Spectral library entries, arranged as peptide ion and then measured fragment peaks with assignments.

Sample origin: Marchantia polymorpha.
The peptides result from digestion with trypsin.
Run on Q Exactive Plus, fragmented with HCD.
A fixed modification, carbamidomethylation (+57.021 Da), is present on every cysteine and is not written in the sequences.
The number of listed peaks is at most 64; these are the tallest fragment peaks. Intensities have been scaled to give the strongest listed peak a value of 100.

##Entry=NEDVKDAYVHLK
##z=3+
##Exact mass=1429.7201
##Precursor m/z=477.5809
m/e | rel. int. | label
102.0552 | 23.4 | immonium E
110.0715 | 52.0 | immonium H
120.0809 | 27.2 | 
129.1022 | 100.0 | y1-H2O
130.0862 | 27.8 | y1-NH3
131.1178 | 10.3 | 
136.0756 | 62.0 | immonium Y
143.1182 | 17.0 | 
147.1127 | 44.7 | y1
159.0760 | 8.4 | 
175.1183 | 14.2 | 
187.1076 | 19.4 | 
197.1283 | 31.7 | 
199.0713 | 10.9 | 
210.0245 | 12.3 | 
214.1543 | 7.5 | 
215.1389 | 16.7 | 
216.0975 | 23.8 | a2
218.1498 | 54.3 | 
223.1546 | 8.5 | internal-HL-CO
225.1226 | 8.9 | 
226.0813 | 12.6 | b2-H2O
237.1335 | 8.7 | internal-VH
239.0943 | 16.3 | 
242.1501 | 8.2 | 
244.0921 | 12.2 | b2
251.1503 | 21.0 | internal-HL
260.1965 | 23.6 | y2
295.1018 | 8.3 | 
296.1023 | 14.6 | 
299.0614 | 7.6 | 
316.6713 | 11.7 | 
347.1901 | 8.2 | 
350.2180 | 7.4 | internal-VHL
365.7151 | 8.9 | y6++
366.2072 | 24.7 | 
370.1212 | 20.5 | 
397.2550 | 35.3 | y3
402.2830 | 16.1 | 
459.2481 | 41.9 | 
487.2743 | 38.7 | y8++
496.3242 | 29.2 | y4
517.3091 | 13.6 | 
536.8109 | 13.9 | y9++
537.6868 | 8.6 | 
538.1875 | 12.0 | 
577.2945 | 7.1 | 
586.2632 | 9.1 | 
594.3227 | 22.9 | y10++
632.3365 | 33.3 | 
644.3132 | 7.4 | 
649.7476 | 13.6 | 
650.2393 | 17.5 | 
650.3365 | 7.9 | y11-NH3++
658.8403 | 8.8 | y11++
659.3890 | 23.7 | y5
711.3868 | 19.9 | 
715.3326 | 7.2 | 
730.4252 | 17.0 | y6
731.4064 | 10.1 | 
766.3115 | 8.2 | 
827.4296 | 7.0 | 
845.4508 | 40.3 | y7
973.5363 | 9.7 | y8
Confidence in the match: 0.99

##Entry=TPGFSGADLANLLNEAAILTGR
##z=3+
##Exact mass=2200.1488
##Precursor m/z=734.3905
m/e | rel. int. | label
102.0546 | 6.1 | immonium E
104.0524 | 17.8 | 
120.0802 | 11.8 | immonium F
136.0747 | 10.4 | 
147.1117 | 6.1 | 
171.1114 | 7.2 | a2
175.1181 | 15.8 | y1
186.0861 | 11.9 | internal-AN
187.1424 | 14.3 | internal-LT-CO
199.1795 | 7.6 | 
200.1381 | 8.0 | 
210.1837 | 7.5 | 
211.1427 | 8.3 | 
215.1367 | 18.2 | internal-LT
226.0808 | 6.4 | internal-NE-H2O
228.1328 | 13.5 | a3
232.1386 | 18.6 | y2
244.0913 | 23.3 | internal-NE
295.2724 | 8.3 | 
315.1276 | 10.2 | internal-NEA
333.1853 | 26.1 | y3
357.1747 | 6.4 | internal-LNE
408.3555 | 7.5 | 
436.3472 | 7.6 | 
446.2686 | 43.5 | y4
459.2192 | 20.7 | 
480.2432 | 6.8 | 
516.2386 | 10.5 | 
559.3525 | 33.5 | y5
572.7795 | 18.3 | 
627.3740 | 7.4 | 
630.3887 | 57.4 | y6
631.3821 | 11.4 | 
664.3269 | 9.6 | 
701.4233 | 57.3 | y7
742.3579 | 6.3 | 
750.8659 | 33.9 | 
759.4041 | 9.5 | 
810.4087 | 6.1 | 
828.3765 | 7.3 | b9-H2O
830.4694 | 28.5 | y8
831.4608 | 8.6 | 
846.3920 | 28.0 | b9
880.3963 | 8.1 | 
883.4264 | 8.0 | 
888.4410 | 10.9 | 
899.5155 | 13.7 | 
917.4260 | 24.8 | b10
927.4760 | 10.1 | y9-NH3
944.5101 | 100.0 | y9
951.4350 | 9.1 | 
955.4744 | 8.0 | 
959.4845 | 34.6 | 
1013.4581 | 13.4 | b11-H2O
1030.5548 | 24.8 | 
1031.4651 | 57.8 | b11
1040.5692 | 8.1 | y10-NH3
1057.5959 | 31.9 | y10
1058.5707 | 29.8 | 
1059.5609 | 8.6 | 
1064.5198 | 6.3 | 
1068.5585 | 7.8 | 
1144.5532 | 21.8 | b12
1257.6200 | 7.1 | 
Confidence in the match: 0.99

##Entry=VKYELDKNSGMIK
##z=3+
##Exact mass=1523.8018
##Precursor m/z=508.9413
m/e | rel. int. | label
101.0713 | 3.5 | 
102.0553 | 9.5 | immonium E
104.0530 | 5.1 | immonium M
110.0714 | 10.4 | 
120.0807 | 18.6 | 
129.1022 | 100.0 | y1-H2O
130.0863 | 13.3 | y1-NH3
136.0754 | 23.9 | immonium Y
147.1125 | 22.6 | y1
155.0810 | 3.2 | 
159.1123 | 23.1 | 
173.0920 | 4.4 | 
173.1283 | 14.8 | 
175.1187 | 21.9 | 
183.1489 | 3.4 | 
187.1073 | 14.8 | 
201.1232 | 7.1 | 
204.1343 | 3.6 | 
211.1432 | 3.1 | b2-NH3
215.1382 | 4.6 | 
228.1708 | 3.6 | b2
235.1431 | 3.5 | 
243.1329 | 3.4 | 
246.1547 | 5.4 | 
260.1955 | 4.5 | y2
265.1180 | 8.5 | 
293.1122 | 11.9 | 
302.1487 | 6.9 | 
308.1698 | 3.3 | 
341.2172 | 5.0 | 
374.2152 | 4.2 | y3-NH3
452.2365 | 5.4 | 
470.2363 | 3.4 | 
473.2825 | 3.4 | 
484.3245 | 8.3 | 
503.2708 | 6.1 | y9++
535.2900 | 4.8 | y5
538.7477 | 3.2 | 
539.2524 | 11.0 | 
547.7543 | 5.5 | 
548.2556 | 5.9 | 
567.7953 | 3.1 | b10++
594.2684 | 3.1 | 
594.7686 | 7.4 | 
603.2720 | 4.0 | 
603.7744 | 9.9 | 
612.7846 | 8.8 | 
613.2786 | 3.7 | 
649.3270 | 32.7 | y6
660.3136 | 6.8 | 
669.3226 | 11.4 | 
684.3748 | 9.4 | 
689.3561 | 9.4 | 
703.8328 | 11.7 | 
704.8484 | 3.7 | y12-NH3++
712.3384 | 4.4 | 
712.8377 | 16.4 | 
713.3533 | 16.9 | 
713.8645 | 8.2 | 
777.4174 | 4.7 | y7
831.4316 | 6.6 | 
892.4474 | 5.9 | y8
893.4636 | 3.3 | 
1005.5284 | 7.6 | y9
Confidence in the match: 0.99

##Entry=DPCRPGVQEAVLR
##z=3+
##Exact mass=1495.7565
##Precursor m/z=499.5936
m/e | rel. int. | label
101.0713 | 44.8 | immonium Q
102.0553 | 15.0 | immonium E
104.0531 | 10.2 | 
110.0713 | 29.2 | 
115.0867 | 9.7 | 
119.0815 | 30.1 | 
120.0808 | 52.0 | 
125.0707 | 8.7 | 
127.0867 | 10.4 | internal-PG-CO
129.1019 | 55.8 | 
130.0859 | 12.7 | 
136.0755 | 33.1 | 
143.1177 | 12.5 | internal-AV-CO
147.1125 | 29.0 | 
152.0704 | 12.3 | 
155.0812 | 17.3 | internal-PG
157.1328 | 9.3 | 
158.0923 | 10.0 | y1-NH3
167.0812 | 12.7 | 
171.1122 | 9.1 | internal-AV
173.1287 | 12.2 | 
175.1185 | 69.1 | y1
185.0915 | 40.8 | a2
185.1636 | 8.9 | 
213.0873 | 14.7 | b2
221.1279 | 38.5 | 
244.1287 | 14.4 | 
271.1762 | 12.7 | y2-NH3
272.1235 | 19.8 | 
284.1704 | 9.0 | 
288.2024 | 29.1 | y2
320.1729 | 11.2 | 
349.2057 | 26.0 | y6-H2O++
377.6866 | 13.1 | 
387.2704 | 22.1 | y3
398.2009 | 10.4 | 
419.7306 | 12.8 | 
455.5763 | 26.9 | 
455.7116 | 14.7 | b8++
458.3078 | 49.3 | y4
461.2480 | 52.8 | y12+++
473.2464 | 10.8 | 
475.2432 | 8.8 | 
484.7833 | 8.4 | y9++
487.9155 | 27.6 | 
562.8282 | 33.0 | y10++
587.3506 | 67.3 | y5
600.8101 | 9.9 | 
616.8026 | 16.6 | 
627.3071 | 22.6 | 
634.3309 | 25.4 | y11-NH3++
642.8448 | 100.0 | y11++
667.3322 | 13.0 | internal-PCRPGV
691.3689 | 19.0 | y12++
698.3768 | 17.8 | y6-NH3
701.3942 | 20.0 | 
715.4049 | 38.9 | y6
726.3744 | 26.8 | 
754.3627 | 9.4 | a7
771.3744 | 8.3 | 
782.3596 | 14.1 | b7
838.4473 | 22.1 | 
967.4906 | 10.5 | 
968.5412 | 15.4 | y9
Confidence in the match: 0.99

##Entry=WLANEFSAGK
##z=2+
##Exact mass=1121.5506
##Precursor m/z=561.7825
m/e | rel. int. | label
102.0552 | 3.2 | immonium E
104.0527 | 2.5 | 
110.0712 | 3.8 | 
120.0806 | 10.4 | immonium F
129.1020 | 13.3 | y1-H2O
130.0648 | 19.9 | 
130.0856 | 4.9 | y1-NH3
132.0804 | 16.9 | 
136.0753 | 9.1 | 
143.1172 | 2.6 | 
144.0803 | 3.8 | 
147.1120 | 8.1 | y1
157.1326 | 3.1 | internal-LA-CO
158.0954 | 3.2 | 
159.0774 | 3.4 | internal-SA
159.0911 | 71.8 | immonium W
160.0756 | 2.1 | 
170.0594 | 41.8 | 
173.1273 | 2.5 | 
175.1180 | 4.7 | 
185.1283 | 2.5 | internal-LA
186.0876 | 2.8 | internal-AN
186.1234 | 4.4 | y2-H2O
187.0857 | 13.1 | 
198.1269 | 2.7 | 
200.1425 | 24.6 | 
204.1332 | 16.0 | y2
207.1120 | 2.3 | 
210.1262 | 3.4 | 
226.1179 | 2.2 | 
227.1534 | 12.6 | 
244.0918 | 6.4 | internal-NE
255.1481 | 57.3 | 
255.1750 | 2.5 | 
272.1746 | 100.0 | a2
275.1699 | 18.4 | y3
283.1432 | 12.0 | 
300.1693 | 25.8 | b2
315.1285 | 8.5 | internal-ANE
326.1846 | 10.7 | 
335.2064 | 2.9 | 
349.1966 | 2.4 | 
354.1793 | 5.8 | 
362.2015 | 27.1 | y4
371.2064 | 4.9 | b3
417.1727 | 4.1 | 
455.1856 | 3.6 | 
509.2706 | 17.6 | y5
530.7552 | 3.1 | 
531.2174 | 3.1 | 
539.2662 | 2.4 | 
539.7667 | 4.9 | 
544.7586 | 2.8 | 
553.2671 | 9.8 | precursor-NH3++
557.2348 | 2.3 | 
569.2690 | 2.2 | 
620.2858 | 2.9 | 
638.3123 | 7.2 | y6
752.3544 | 26.2 | y7
805.3738 | 4.4 | y8-H2O
806.3624 | 4.2 | y8-NH3
823.3910 | 100.0 | y8
918.4619 | 2.3 | y9-H2O
936.4735 | 37.1 | y9
Confidence in the match: 0.99